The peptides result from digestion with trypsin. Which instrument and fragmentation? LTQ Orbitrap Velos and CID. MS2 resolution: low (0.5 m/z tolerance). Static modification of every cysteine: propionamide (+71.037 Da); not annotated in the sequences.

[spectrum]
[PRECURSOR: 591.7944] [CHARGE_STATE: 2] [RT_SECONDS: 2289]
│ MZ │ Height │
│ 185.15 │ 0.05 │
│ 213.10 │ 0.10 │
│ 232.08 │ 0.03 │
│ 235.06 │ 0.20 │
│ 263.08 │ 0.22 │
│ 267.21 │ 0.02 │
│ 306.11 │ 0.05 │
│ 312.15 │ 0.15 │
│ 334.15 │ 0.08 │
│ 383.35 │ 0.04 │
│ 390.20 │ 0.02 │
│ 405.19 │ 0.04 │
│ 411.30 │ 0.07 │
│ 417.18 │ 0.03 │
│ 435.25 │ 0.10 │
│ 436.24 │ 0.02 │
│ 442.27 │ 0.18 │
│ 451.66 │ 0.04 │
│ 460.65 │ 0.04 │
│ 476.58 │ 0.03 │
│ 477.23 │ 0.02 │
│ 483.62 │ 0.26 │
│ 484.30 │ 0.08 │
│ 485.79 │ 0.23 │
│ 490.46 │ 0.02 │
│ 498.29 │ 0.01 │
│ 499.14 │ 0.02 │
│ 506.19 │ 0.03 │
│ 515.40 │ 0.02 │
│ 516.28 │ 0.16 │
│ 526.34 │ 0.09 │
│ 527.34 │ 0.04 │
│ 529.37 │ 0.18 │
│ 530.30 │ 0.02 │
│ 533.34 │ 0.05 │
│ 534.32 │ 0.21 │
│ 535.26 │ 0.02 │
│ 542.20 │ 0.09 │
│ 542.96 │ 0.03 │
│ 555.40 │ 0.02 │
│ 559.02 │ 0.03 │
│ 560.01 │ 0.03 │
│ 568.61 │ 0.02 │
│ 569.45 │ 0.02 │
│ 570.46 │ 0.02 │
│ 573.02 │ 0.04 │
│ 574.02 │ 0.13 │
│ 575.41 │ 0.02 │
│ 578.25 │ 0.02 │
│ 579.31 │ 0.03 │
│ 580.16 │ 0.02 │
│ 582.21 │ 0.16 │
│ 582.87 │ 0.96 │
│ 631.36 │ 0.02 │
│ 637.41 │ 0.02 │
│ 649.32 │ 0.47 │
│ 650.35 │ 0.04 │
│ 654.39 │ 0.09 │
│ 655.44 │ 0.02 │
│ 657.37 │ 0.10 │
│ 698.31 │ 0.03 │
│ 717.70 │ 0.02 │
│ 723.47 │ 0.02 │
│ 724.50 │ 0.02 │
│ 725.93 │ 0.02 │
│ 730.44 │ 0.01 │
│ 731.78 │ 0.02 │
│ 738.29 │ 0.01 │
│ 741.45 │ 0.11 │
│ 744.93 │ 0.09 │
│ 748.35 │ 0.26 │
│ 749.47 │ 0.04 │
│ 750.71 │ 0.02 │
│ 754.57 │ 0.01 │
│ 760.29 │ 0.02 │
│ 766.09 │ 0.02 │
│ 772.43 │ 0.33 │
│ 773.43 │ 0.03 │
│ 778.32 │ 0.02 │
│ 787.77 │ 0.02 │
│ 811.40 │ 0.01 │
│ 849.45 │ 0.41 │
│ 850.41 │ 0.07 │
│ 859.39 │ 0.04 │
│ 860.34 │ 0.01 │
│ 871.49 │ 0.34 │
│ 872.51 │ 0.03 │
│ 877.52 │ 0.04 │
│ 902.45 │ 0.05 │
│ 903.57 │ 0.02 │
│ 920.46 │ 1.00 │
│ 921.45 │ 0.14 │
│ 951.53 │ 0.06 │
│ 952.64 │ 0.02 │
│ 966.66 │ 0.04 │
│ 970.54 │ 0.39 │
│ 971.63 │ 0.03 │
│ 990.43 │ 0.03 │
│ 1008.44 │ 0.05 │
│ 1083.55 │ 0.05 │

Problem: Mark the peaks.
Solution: 405.19: y3 +VMR, 649.32: y5 +DE, 748.35: y6 +V, 849.45: y7 +T, 920.46: y8 +A, 1083.55: y9 +Y, 542.20: y9(2+), 263.08: b2 +VY, 334.15: b3 +A, 435.25: b4 +T, 778.32: b7 +VDE, 877.52: b8 +V, 1008.44: b9 +M, 902.45: y8-18, 417.18: b4-18, 859.39: b8-18, 990.43: b9-18, 235.06: a2, 516.28: b5-18 or y4-18, 534.32: y4 or b5, 582.87: prec-18(2+), 436.24: b4 13C, 650.35: y5 13C, 749.47: y6 13C, 850.41: y7 13C, 860.34: b8-18 13C, 903.57: y8-18 13C, 921.45: y8 13C

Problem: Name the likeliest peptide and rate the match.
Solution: VYATVDEVMR (0.99)